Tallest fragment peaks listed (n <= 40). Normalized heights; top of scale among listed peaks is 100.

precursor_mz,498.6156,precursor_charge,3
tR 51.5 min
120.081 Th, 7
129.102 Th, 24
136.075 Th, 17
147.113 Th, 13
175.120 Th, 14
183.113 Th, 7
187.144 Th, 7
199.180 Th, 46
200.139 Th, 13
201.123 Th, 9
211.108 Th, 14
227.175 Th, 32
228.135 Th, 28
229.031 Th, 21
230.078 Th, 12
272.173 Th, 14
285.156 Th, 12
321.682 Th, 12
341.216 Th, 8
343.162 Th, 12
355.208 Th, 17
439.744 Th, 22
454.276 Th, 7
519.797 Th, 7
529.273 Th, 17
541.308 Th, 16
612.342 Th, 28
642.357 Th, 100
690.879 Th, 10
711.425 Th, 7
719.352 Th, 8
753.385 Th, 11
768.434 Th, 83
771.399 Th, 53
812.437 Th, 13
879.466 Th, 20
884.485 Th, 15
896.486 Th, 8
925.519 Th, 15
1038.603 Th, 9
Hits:
* LDNILLDKDGHIK (strong, 95%)
* LNDILLDKDGHIK (very weak, 5%)
Two adjacent residues could be the other way round.
Modifications: none
Chemical formula: C66H112N18O21
Calculated mass: 1492.8249 Da
Precursor mass error: +0.0 ppm
Intensity explained: 18%
Backbone bonds with an ion: 7 of 12
Order taken from the database: D2-N3, D7-K8, G10-I12
What each peak is (top candidate):
ion	m/z
y1 +K	147.113
y4 +GHI	454.276
y5 2+ +D	285.156
y7 +DK	812.437
y9 +LL	1038.603
y9 2+	519.797
y12 2+ +DNI	690.879
b3 +LDN	343.162
b8	925.519
y1-H2O	129.102
b2-H2O	211.108
a2	201.123

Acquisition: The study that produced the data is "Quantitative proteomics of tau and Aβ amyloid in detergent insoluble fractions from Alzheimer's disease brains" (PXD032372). Origin (species): Homo sapiens. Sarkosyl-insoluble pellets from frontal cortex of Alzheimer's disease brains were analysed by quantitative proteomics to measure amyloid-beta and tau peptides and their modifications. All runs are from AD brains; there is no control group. The sample: material: frontal cortex; clinical group: Alzheimer's disease. The digestion used trypsin. Acquisition details: instrument Orbitrap Eclipse, fragmentation HCD.